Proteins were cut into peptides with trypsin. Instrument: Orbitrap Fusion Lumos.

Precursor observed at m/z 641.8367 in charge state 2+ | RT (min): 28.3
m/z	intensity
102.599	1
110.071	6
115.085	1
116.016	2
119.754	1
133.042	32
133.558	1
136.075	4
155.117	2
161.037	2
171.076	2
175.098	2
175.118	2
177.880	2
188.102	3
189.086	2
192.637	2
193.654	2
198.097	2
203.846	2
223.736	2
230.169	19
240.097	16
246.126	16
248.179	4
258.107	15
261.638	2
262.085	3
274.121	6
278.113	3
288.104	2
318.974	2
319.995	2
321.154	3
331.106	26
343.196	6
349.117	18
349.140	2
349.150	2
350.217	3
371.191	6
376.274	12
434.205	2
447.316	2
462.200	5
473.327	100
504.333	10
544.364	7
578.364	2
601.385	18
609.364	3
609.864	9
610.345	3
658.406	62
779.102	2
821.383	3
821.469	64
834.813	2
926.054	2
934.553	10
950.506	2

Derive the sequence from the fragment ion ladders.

The precursor ion (m/z 641.8367, charge 2+) has a neutral mass of 1281.659 Da.

From the C-terminus, the y series, with water plus one proton (19.018) as its origin:
y1 376.274: +357.256 = K(+229.16)
y2 473.327: +97.053 = P
y3 544.364: +71.037 = A
y4 601.385: +57.021 = G
y5 658.406: +57.021 = G
y6 821.469: +163.063 = Y
y7 934.553: +113.084 = L/I
End of the y ladder to MH+: 348.11 = an unread stretch

b ladder as read from the N-terminus, with a proton (1.007) as the base:
b2 189.086: +188.079 = maybe G + M, or S + T; order not shown
b3 349.117: +160.031 = C(+57.02)
b4 462.200: +113.083 = L/I

Result: [gap 188.079]C[Carbamidomethyl]LYGGAPK[TMT6plex], incomplete where a mass is shown. Mass does not tell L from I, so L stands for either.

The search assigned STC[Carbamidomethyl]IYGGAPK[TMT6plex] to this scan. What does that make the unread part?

The gap of 188.079 is ST, calculated 188.080.
Whole peptide: calculated 1281.659 Da, measured 1281.659.

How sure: high, 99%
Peak labels: {"imm C(cam)": 133.042, "imm Y": 136.075, "b2-H2O": 171.076, "b2": 189.086, "cleaved tag": 230.169, "int(C[Carbamidomethyl]I-CO)": 246.126, "int(TC[Carbamidomethyl])": 262.085, "int(C[Carbamidomethyl]I)": 274.121, "int(YGG)": 278.113, "b3-H2O": 331.106, "b3": 349.117, "int(YGGA)": 349.150, "y1": 376.274, "a4": 434.205, "b4": 462.200, "y2": 473.327, "y3": 544.364, "y4": 601.385, "y5": 658.406, "y6": 821.469, "y7": 934.553}